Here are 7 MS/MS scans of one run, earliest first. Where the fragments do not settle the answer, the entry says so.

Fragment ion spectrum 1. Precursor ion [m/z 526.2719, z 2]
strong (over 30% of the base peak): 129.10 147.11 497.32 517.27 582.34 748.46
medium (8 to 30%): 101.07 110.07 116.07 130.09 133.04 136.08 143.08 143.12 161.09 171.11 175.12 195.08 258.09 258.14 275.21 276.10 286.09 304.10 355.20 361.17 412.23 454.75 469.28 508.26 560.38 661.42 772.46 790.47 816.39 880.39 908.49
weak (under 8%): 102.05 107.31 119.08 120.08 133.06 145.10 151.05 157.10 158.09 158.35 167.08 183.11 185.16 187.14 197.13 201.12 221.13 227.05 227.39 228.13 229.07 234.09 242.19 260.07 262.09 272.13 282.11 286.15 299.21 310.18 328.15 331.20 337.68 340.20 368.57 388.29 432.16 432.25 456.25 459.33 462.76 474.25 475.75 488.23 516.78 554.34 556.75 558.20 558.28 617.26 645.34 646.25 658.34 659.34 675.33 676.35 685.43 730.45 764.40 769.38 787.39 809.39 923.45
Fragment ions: y1 +K = 147.11; y2 +K = 275.21; y3 +L = 388.29; y4 +A = 459.33; y5 +T = 560.38; y6 +T = 661.42; y7 +S = 748.46; y8 +C[Carbamidomethyl] = 908.49; y8²⁺ = 454.75; b2 +[Acetyl]-TC[Carbamidomethyl] = 304.10; y1-H2O = 129.10; y1-NH3 = 130.09; y7-H2O = 730.45; b2-H2O = 286.09; b6-H2O = 646.25; a1 = 116.07; a2 = 276.10; precursor-H2O²⁺ = 517.27; internal STTA = 361.17; C(cam) immonium = 133.04
Assignment: [Acetyl]-TC[Carbamidomethyl]STTALKK
Match confidence: highly likely
Formula: C43H78N12O16S
Species: Homo sapiens
Precursor neutral mass: 1050.529 Da

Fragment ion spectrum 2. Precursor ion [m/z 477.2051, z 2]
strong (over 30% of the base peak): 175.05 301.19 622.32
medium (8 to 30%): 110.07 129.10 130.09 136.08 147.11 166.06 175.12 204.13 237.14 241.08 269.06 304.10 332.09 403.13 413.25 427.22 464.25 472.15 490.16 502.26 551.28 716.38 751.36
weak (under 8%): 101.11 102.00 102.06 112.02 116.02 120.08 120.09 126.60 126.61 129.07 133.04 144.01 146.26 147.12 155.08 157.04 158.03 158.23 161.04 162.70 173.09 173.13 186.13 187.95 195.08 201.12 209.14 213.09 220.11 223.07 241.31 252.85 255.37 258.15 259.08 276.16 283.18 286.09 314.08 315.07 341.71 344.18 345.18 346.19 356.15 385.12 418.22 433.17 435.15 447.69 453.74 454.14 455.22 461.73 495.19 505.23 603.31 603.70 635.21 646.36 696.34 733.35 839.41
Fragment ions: y1 +K = 147.11; y2 +G = 204.13; y3 +P = 301.19; y4 +Y = 464.25; y5 +S = 551.28; y6 +A = 622.32; y7 +E = 751.36; b2 +[Acetyl]-C[Carbamidomethyl]E = 332.09; b3 +A = 403.13; b4 +S = 490.16; y1-H2O = 129.10; y1-NH3 = 130.09; y2-H2O = 186.13; y3-H2O = 283.18; y7-H2O = 733.35; b2-H2O = 314.08; b3-H2O = 385.12; b4-H2O = 472.15; b5-H2O = 635.21; a1 = 175.05; a2 = 304.10; internal PG = 155.08; K immonium = 101.11; E immonium = 102.06; C(cam) immonium = 133.04; Y immonium = 136.08
Assignment: [Acetyl]-C[Carbamidomethyl]EASYPGK
Match confidence: almost certain
Formula: C40H60N10O15S
Precursor neutral mass: 952.396 Da

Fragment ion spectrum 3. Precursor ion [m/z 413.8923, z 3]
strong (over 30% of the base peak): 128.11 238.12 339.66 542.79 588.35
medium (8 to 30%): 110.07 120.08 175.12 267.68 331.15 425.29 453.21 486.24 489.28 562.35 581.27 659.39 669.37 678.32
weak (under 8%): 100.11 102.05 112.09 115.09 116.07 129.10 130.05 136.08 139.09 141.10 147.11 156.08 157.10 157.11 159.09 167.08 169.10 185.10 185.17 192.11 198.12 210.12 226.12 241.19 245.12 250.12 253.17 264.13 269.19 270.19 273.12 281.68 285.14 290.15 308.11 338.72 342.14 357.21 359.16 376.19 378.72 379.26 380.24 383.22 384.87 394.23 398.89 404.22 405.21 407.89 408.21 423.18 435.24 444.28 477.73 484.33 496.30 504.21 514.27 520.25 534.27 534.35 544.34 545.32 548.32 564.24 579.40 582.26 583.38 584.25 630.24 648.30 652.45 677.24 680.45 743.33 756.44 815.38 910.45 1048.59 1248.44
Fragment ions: y1 +R = 175.12; y2 +D = 290.15; y3 +Y = 453.21; y4 +Q = 581.27; y5 +P = 678.32; y5²⁺ = 339.66; y6 +H = 815.38; y7²⁺ +R = 486.24; y8²⁺ +I = 542.79; b2 +[Acetyl]-II = 269.19; b3 +R = 425.29; b4 +H = 562.35; b4²⁺ = 281.68; b6²⁺ +PQ = 394.23; y1-H2O = 157.11; y2-NH3 = 273.12; y4-NH3 = 564.24; y5-NH3²⁺ = 331.15; y7-NH3²⁺ = 477.73; y8-NH3²⁺ = 534.27; b4-H2O = 544.34; b4-NH3 = 545.32; a1 = 128.11; a2 = 241.19; a4 = 534.35; precursor-H2O³⁺ = 407.89; precursor-NH3³⁺ = 408.21; internal PQ-CO = 198.12; internal PQ = 226.12; internal IR = 270.19; internal PQYD = 504.21; H immonium = 110.07; R-NH3 immonium = 112.09; Y immonium = 136.08
Assignment: [Acetyl]-IIRHPQYDR
Match confidence: almost certain
Formula: C55H86N18O15
Species: Homo sapiens
Precursor neutral mass: 1238.655 Da

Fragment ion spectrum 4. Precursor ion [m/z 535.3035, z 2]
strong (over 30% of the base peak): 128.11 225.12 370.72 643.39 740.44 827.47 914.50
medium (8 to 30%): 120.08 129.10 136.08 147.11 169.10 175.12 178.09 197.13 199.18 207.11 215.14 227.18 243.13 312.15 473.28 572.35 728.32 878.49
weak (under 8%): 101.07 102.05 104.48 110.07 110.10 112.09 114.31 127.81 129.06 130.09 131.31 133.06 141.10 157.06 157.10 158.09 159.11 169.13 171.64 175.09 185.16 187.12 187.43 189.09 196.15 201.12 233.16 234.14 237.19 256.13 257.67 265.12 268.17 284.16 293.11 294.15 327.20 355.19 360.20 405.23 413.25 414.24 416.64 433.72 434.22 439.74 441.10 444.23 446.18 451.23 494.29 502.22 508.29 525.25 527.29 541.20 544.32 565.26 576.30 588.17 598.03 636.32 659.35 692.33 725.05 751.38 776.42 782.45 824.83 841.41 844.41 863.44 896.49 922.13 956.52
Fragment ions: y1 +R = 175.12; y3 +NA = 360.20; y4 +I = 473.28; y5 +V = 572.35; y6 +A = 643.39; y7 +P = 740.44; y7²⁺ = 370.72; y8 +S = 827.47; y8²⁺ = 414.24; y9 +S = 914.50; b2 +[Acetyl]-LS = 243.13; y1-NH3 = 158.09; y8-H2O²⁺ = 405.23; y9-H2O = 896.49; b2-H2O = 225.12; b3-H2O = 312.15; a1 = 128.11; a2 = 215.14; internal PA-CO = 141.10; internal PA = 169.10; internal SPA = 256.13; internal PAV = 268.17; internal VIN = 327.20; internal SPAV = 355.19
Assignment: [Acetyl]-LSSPAVINAR
Match confidence: almost certain
Formula: C46H80N14O15
Species: Homo sapiens
Precursor neutral mass: 1068.592 Da

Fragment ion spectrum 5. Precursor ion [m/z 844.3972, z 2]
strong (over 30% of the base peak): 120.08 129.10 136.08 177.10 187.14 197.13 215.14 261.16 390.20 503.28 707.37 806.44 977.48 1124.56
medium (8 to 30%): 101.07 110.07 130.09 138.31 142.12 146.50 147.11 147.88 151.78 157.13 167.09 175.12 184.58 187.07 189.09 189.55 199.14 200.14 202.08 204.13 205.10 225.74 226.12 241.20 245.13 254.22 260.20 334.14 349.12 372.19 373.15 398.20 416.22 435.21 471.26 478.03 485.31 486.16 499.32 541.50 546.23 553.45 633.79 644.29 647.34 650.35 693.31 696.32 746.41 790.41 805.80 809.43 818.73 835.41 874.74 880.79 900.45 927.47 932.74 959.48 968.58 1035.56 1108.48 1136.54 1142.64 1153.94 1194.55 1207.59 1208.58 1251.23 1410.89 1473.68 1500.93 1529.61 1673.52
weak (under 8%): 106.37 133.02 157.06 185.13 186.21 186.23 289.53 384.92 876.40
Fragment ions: y1 +K = 147.11; y2 +G = 204.13; y3 +G = 261.16; y4 +E = 390.20; y5 +L = 503.28; y6 +F = 650.35; y7 +G = 707.37; y8 +V = 806.44; b2 +IT = 215.14; y1-H2O = 129.10; y1-NH3 = 130.09; y4-H2O = 372.19; b2-H2O = 197.13; a2 = 187.14; F immonium = 120.08
Assignment: ITN[Deamidated]NMFC[Carbamidomethyl]VGFLEGGK
Match confidence: about even
Other possibilities: ITNN[Deamidated]MFC[Carbamidomethyl]VGFLEGGK - about even
The doubt is over which residue is modified.
Species: Homo sapiens
Precursor neutral mass: 1686.780 Da

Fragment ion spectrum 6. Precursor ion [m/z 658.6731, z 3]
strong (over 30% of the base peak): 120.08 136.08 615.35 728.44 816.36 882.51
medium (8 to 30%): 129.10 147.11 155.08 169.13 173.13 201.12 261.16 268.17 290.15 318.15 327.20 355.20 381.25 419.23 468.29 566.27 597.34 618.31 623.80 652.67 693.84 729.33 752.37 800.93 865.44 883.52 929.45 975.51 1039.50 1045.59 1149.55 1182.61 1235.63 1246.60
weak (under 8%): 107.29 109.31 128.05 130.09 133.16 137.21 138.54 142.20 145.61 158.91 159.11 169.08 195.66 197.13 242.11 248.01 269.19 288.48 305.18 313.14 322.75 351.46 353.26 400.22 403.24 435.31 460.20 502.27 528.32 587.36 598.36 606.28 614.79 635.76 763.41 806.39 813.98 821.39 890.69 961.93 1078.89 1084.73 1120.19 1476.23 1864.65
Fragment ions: y1 +K = 147.11; y3 +GT = 305.18; y4 +N = 419.23; y5 +M[Oxidation] = 566.27; y6 +Y = 729.33; y7 +S = 816.36; y8 +L = 929.45; y10 +GY = 1149.55; y11 +P = 1246.60; y11²⁺ = 623.80; b3 +SPG = 242.11; b4 +I = 355.20; b5 +I = 468.29; b6 +F = 615.35; b7 +I = 728.44; b9 +PG = 882.51; b10 +Y = 1045.59; y1-H2O = 129.10; y1-NH3 = 130.09; y5-CH4SO = 502.27; y7-CH4SO = 752.37; y8-CH4SO = 865.44; y11-H2O²⁺ = 614.79; b6-H2O = 597.34; a6 = 587.36; precursor-H2O³⁺ = 652.67; internal PG = 155.08; internal LS-CO = 173.13; internal LS = 201.12; internal IF = 261.16; internal PGI = 268.17; internal PGY = 318.15; internal PGIIF = 528.32; F immonium = 120.08; Y immonium = 136.08
Assignment: SPGIIFIPGYLSYM[Oxidation]NGTK
Match confidence: almost certain
Formula: C92H140N20O26S
Species: Homo sapiens
Precursor neutral mass: 1972.997 Da

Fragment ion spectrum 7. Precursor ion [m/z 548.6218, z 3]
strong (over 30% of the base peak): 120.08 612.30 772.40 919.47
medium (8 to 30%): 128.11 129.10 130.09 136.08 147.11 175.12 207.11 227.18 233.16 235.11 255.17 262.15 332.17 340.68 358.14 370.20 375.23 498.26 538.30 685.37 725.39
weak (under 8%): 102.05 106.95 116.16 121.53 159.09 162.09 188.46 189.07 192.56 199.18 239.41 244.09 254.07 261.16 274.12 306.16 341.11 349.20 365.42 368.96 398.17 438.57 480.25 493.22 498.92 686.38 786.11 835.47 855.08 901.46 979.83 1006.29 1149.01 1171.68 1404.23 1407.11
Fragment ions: y1 +R = 175.12; y2 +S = 262.15; y3 +L = 375.23; y4 +Y = 538.30; y5 +F = 685.37; y6 +S = 772.40; y7 +F = 919.47; b2 +[Acetyl]-LV = 255.17; b3 +D = 370.20; b4 +Q = 498.26; b5 +N = 612.30; b6 +I = 725.39; y7-H2O = 901.46; b4-H2O = 480.25; a1 = 128.11; a2 = 227.18; internal FS-CO = 207.11; internal IF-CO = 233.16; internal FS = 235.11; internal DQ = 244.09; internal IF = 261.16; internal DQN = 358.14; internal SFY = 398.17; F immonium = 120.08; Y immonium = 136.08
Assignment: [Acetyl]-LVDQNIFSFYLSR
Match confidence: almost certain
Formula: C77H114N18O22
Species: Homo sapiens
Precursor neutral mass: 1642.844 Da

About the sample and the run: Taxonomy: Homo sapiens. Digestion of the proteins employed trypsin. Tandem mass spectra were obtained by HCD.